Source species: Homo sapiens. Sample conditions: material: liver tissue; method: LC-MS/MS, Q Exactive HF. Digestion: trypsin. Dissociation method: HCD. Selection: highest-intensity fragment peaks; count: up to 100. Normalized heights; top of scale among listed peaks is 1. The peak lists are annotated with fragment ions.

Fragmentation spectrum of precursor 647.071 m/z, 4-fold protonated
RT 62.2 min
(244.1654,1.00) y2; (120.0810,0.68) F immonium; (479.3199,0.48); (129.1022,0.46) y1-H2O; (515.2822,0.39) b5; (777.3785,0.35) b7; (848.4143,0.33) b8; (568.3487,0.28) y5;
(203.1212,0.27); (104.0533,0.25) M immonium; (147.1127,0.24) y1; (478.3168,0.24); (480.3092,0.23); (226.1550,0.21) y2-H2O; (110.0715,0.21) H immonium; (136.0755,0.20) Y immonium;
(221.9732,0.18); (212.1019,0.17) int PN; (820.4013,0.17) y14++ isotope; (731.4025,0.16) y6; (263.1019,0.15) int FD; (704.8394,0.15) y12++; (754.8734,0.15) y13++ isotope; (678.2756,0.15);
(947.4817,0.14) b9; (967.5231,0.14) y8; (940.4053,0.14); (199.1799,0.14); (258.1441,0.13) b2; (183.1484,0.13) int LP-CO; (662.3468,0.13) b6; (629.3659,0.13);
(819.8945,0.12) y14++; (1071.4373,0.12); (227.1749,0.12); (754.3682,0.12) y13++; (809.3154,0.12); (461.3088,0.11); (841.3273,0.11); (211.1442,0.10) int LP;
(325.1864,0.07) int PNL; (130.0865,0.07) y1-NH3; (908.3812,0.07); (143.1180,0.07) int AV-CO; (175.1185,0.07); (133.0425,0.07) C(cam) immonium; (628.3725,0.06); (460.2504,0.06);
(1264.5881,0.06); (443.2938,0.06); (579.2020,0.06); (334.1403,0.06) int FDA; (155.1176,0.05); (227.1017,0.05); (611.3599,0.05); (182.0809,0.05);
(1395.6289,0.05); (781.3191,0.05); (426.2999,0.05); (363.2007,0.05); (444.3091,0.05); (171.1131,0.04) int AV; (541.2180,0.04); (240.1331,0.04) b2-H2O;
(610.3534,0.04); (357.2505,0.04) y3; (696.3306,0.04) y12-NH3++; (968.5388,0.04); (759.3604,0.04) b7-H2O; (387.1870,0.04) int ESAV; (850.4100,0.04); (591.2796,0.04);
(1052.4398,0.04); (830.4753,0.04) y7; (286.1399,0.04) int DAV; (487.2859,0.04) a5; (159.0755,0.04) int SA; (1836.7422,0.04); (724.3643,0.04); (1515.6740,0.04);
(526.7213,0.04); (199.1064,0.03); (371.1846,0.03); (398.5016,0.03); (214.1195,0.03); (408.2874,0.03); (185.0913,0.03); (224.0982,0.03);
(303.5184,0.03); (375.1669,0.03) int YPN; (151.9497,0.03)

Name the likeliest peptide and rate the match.
KESAVFDAVMVC[Carbamidomethyl]SGHHVYPNLPK (very strong)

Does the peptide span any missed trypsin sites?
1 skipped, after K1.